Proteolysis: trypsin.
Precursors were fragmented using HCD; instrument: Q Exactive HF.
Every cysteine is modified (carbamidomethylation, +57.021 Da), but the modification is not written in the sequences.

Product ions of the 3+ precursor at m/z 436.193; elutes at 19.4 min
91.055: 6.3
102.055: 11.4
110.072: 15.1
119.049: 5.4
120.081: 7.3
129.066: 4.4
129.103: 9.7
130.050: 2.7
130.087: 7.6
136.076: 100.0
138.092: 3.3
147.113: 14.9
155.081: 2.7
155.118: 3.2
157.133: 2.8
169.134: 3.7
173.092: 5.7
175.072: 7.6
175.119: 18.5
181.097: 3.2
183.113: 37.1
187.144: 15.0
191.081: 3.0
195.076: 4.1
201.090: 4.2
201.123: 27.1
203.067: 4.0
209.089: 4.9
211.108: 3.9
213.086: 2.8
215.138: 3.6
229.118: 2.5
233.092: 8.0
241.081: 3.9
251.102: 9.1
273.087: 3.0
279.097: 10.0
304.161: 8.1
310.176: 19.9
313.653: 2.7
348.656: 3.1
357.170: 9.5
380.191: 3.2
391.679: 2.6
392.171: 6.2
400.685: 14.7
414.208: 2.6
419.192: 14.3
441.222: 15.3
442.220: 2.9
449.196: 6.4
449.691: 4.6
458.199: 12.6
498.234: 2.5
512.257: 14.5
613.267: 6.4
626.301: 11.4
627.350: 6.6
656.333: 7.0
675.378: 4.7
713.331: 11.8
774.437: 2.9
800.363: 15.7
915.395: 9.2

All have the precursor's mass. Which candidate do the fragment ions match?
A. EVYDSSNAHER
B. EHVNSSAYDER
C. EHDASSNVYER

A; EVYDSSNAHER. b and y ions matched: 13 for A, 3 for B and 2 for C.

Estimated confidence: 0.99
Marked peaks: a1 at 102.055, H immonium at 110.072, Y immonium at 136.076, internal-SS at 175.072, y1 at 175.119, a2 at 201.123, internal-DS at 203.067, b2-H2O at 211.108, b2 at 229.118, internal-YD-CO at 251.102, internal-YD at 279.097, y2 at 304.161, y5²⁺ at 313.653, y6-NH3²⁺ at 348.656, y6²⁺ at 357.170, y7-H2O²⁺ at 391.679, y7-NH3²⁺ at 392.171, y7²⁺ at 400.685, y3 at 441.222, y8-H2O²⁺ at 449.196, y8-NH3²⁺ at 449.691, y8²⁺ at 458.199, y4 at 512.257, y5 at 626.301, y6 at 713.331, y7 at 800.363, y8 at 915.395